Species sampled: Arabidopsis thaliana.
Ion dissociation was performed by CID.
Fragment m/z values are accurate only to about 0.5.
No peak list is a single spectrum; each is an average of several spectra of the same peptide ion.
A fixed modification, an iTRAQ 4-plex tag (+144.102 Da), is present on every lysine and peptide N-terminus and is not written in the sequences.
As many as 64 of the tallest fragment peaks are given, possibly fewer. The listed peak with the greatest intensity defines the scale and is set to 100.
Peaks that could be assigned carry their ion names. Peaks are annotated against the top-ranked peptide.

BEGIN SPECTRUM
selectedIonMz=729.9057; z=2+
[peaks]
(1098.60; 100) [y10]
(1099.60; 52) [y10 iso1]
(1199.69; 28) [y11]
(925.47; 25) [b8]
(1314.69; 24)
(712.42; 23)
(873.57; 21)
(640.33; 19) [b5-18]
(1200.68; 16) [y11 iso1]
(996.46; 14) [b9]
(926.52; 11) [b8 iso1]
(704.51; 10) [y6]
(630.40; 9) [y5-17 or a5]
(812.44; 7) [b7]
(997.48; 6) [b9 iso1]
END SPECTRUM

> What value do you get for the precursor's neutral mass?
1457.797 Da, obtained as 2 × (m/z − 1.00728).

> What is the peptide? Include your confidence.
DTPEAPGIAATK
Match confidence: secure, 99%